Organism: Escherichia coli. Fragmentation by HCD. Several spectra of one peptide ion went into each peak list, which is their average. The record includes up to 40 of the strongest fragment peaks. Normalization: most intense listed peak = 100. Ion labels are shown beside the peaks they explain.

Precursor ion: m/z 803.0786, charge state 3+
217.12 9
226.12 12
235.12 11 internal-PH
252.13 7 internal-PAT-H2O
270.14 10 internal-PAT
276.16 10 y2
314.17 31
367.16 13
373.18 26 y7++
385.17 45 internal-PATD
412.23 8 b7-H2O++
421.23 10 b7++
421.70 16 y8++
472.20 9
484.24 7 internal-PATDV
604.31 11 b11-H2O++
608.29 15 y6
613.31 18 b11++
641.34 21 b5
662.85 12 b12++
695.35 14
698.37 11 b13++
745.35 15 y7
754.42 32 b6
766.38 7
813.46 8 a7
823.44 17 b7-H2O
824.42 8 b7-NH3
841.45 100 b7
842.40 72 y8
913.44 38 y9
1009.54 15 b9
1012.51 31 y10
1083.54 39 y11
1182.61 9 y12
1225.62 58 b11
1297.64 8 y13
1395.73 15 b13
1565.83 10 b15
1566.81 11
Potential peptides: {"RLENQLSPATDVAVAPHSSASKE": 0.99}
Mods: none
Monoisotopic mass: 2406.2139 Da
Matched intensity: 87%
Bond coverage: 13 of 22
Order not fixed by the main ion series: R1-Q5, P8-A9, S18-S21, K22-E23